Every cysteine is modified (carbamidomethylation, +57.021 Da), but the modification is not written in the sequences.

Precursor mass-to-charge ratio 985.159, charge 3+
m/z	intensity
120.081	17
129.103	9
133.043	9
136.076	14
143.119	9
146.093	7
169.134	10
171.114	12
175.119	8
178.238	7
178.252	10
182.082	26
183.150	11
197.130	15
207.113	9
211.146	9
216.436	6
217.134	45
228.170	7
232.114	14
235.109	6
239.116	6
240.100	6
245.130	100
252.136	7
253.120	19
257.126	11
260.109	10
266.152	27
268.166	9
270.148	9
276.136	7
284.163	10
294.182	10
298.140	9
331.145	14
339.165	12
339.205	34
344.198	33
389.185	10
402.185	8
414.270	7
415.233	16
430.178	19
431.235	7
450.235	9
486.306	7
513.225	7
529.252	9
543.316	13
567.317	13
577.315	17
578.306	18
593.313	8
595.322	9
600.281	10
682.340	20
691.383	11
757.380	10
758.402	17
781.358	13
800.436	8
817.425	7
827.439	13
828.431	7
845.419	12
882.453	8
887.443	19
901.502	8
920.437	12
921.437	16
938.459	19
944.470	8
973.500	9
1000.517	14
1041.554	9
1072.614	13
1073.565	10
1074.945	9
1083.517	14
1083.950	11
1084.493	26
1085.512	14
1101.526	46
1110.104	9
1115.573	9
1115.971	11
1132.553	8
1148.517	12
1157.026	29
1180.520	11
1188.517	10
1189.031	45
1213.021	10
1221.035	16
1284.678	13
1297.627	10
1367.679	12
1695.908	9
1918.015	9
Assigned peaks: [(120.081, "imm F"), (133.043, "imm C(cam)"), (136.076, "imm Y"), (182.082, "y1"), (235.109, "y2-H2O"), (239.116, "b2-H2O"), (240.100, "b2-NH3"), (252.136, "internal PTA-H2O"), (253.120, "y2"), (257.126, "b2"), (266.152, "internal PVS-H2O"), (270.148, "internal PTA"), (284.163, "internal PVS"), (331.145, "internal ACV"), (339.205, "internal QPL"), (402.185, "internal ACVA"), (414.270, "internal SVKV"), (430.178, "internal PTAC"), (450.235, "b4-NH3"), (567.317, "internal PLQLD"), (577.315, "b5-H2O"), (595.322, "b5"), (600.281, "internal PTACVA"), (682.340, "internal PLQLDD"), (691.383, "b6-NH3"), (781.358, "y7"), (921.437, "b8-NH3"), (938.459, "b8"), (1083.517, "b9-H2O"), (1084.493, "b9-NH3"), (1101.526, "b9")]
Plausible peptides: {"QQPLQLDDYPVSFVESVKVPTACVAY": 0.90}
Modifications: only the fixed ones | Monoisotopic mass: 2952.4579 Da | Intensity explained: 34% | Species: Caenorhabditis elegans | Measured neutral mass: 2952.455 Da | Order not shown by the fragments: P3-Q5, L6-D8, P10-V19, P20-V24

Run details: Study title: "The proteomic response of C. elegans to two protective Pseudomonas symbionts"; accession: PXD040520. The specimen is from Caenorhabditis elegans. Sample details: material: whole body; genotype: wild type; treatment: Pseudomonas lurida MYb11; time: 12 h post L4 (young adult); medium: peptone-free medium plates. Cleaved with trypsin. Data were collected with HCD fragmentation on Orbitrap Fusion Lumos.